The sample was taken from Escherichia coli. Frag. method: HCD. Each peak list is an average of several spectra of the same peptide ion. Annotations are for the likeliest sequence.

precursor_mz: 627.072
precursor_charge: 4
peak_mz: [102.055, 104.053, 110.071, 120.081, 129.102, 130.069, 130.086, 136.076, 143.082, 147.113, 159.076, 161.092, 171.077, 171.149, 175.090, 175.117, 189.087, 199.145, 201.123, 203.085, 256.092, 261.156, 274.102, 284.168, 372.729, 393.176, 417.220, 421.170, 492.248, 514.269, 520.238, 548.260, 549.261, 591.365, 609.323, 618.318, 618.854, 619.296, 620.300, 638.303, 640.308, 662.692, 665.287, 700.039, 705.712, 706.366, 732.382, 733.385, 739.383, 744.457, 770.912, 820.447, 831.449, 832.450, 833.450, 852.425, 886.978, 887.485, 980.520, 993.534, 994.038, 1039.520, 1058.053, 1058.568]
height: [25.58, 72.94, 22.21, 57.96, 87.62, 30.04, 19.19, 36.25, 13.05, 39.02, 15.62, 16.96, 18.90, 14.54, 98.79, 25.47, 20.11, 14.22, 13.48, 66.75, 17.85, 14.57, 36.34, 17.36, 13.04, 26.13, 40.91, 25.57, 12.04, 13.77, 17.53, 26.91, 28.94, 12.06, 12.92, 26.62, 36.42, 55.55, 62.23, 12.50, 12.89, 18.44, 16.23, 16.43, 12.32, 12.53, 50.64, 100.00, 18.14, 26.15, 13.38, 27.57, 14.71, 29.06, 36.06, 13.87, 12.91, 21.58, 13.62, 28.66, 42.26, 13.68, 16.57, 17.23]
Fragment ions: 175.090 (a2), 129.102 (y1-H2O), 104.053 (Imm-M), 203.085 (b2), 994.038 (y18++ 13C), 147.113 (y1), 993.534 (y18++), 744.457 (y6), 102.055 (Imm-E), 110.071 (Imm-H), 887.485 (y15++ 13C), 130.086 (y1-NH3), 662.692 (y18+++), 739.383 (y20+++), 284.168 (y2), 1058.568 (y19++ 13C), 1058.053 (y19++), 372.729 (y6++), 886.978 (y15++), 705.712 (y19+++)
Rank 1: MASTEGGVEIEKVAEETPHLIHK
Conf.: high, 90%
Elemental formula: C108H177N29O37S; Intensity explained: 38%; Bond coverage: 8 of 22; Protein match: Succinate--CoA ligase [ADP-forming] subunit beta (sucC, P0A836); Position in protein: 124-146